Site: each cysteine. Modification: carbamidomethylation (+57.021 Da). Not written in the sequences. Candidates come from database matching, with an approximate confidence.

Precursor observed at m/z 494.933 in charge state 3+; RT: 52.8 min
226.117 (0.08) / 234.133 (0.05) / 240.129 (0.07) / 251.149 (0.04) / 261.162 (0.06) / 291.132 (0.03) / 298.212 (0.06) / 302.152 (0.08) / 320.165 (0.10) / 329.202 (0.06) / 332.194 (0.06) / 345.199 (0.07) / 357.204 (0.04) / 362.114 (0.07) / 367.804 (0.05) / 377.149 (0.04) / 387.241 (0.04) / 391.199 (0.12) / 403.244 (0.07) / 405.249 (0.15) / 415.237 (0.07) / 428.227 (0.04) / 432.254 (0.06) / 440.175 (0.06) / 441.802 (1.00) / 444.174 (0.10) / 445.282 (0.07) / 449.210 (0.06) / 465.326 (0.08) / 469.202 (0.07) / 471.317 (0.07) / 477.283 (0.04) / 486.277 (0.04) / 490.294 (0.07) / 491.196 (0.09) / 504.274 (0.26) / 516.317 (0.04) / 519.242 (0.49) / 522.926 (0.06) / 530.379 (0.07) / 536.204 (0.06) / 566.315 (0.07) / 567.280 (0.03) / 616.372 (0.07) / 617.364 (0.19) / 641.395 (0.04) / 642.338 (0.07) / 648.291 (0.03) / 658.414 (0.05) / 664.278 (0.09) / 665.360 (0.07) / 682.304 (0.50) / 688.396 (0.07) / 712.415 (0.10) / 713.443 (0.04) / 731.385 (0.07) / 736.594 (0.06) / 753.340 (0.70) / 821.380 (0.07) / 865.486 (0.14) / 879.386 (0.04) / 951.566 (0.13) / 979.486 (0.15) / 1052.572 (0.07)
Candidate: TAFIALLAYADGEK - strong
Formula: C69H107N15O21; Theoretical neutral mass: 1481.7766 Da; Matched intensity: 37%; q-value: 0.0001; From protein: Large ribosomal subunit protein uL2 (rplB, A5FMZ7); Protein positions: 88-101; Protein's organism: Flavobacterium johnsoniae; Measured neutral mass: 1481.777 Da; Residues the ladder does not order: T1-F3, I4-A5, A10-K14
What each peak is: 298.21 is internal IAL, 302.15 is b3-18, 320.17 is b3, 332.19 is internal AFI, 415.24 is b4-18, 445.28 is internal FIAL, 486.28 is b5-18, 504.27 is b5, 519.24 is y5, 617.36 is b6, 682.30 is y6, 753.34 is y7

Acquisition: This sample is of Flavobacterium johnsoniae origin. Proteins were cut into peptides with trypsin. The peptides were measured on timsTOF Pro.